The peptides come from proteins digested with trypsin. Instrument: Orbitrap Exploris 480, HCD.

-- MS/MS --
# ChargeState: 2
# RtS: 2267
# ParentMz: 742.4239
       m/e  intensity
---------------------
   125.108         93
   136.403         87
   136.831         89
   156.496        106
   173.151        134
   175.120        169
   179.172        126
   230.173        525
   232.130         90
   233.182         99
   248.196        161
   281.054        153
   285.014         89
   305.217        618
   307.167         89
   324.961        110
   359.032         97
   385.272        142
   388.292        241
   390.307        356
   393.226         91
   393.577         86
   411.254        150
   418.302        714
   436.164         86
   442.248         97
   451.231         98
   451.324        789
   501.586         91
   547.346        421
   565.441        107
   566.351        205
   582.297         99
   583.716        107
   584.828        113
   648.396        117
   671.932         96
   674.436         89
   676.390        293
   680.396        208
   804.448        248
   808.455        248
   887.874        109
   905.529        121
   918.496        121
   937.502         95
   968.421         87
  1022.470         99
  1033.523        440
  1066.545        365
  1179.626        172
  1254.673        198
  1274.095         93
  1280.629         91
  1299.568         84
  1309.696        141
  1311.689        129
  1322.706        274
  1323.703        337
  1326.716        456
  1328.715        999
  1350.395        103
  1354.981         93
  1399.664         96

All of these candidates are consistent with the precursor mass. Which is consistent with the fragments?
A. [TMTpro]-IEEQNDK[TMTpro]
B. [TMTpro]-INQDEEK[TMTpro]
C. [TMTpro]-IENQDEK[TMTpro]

A

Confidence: 99%
Interpreted peaks: 305.217 intact tag | 390.307 a1 | 418.302 b1 | 451.324 y1 | 547.346 b2 | 566.351 y2 | 648.396 a3 | 676.390 b3 | 680.396 y3 | 804.448 b4 | 808.455 y4 | 918.496 b5 | 937.502 y5 | 1033.523 b6 | 1066.545 y6